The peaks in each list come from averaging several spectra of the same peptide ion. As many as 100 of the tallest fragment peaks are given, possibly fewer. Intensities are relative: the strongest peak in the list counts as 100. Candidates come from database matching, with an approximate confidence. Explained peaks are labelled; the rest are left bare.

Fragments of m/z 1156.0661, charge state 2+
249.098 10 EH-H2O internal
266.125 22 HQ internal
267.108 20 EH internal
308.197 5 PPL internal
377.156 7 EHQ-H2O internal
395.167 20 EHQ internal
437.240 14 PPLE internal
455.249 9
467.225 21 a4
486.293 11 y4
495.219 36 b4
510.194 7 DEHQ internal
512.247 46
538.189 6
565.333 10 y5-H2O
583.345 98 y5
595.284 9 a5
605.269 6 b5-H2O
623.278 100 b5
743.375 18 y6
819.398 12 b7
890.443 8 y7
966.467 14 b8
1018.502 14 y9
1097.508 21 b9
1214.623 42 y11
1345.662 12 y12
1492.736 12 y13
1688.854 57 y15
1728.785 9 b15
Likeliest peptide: LDEHQPVFMPVGAFC[Carbamidomethyl]PPLEK - 99%
Cleavages seen: 10 of 19
Organism: Escherichia coli

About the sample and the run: The sample material stems from Escherichia coli. Tandem mass spectra were obtained by HCD.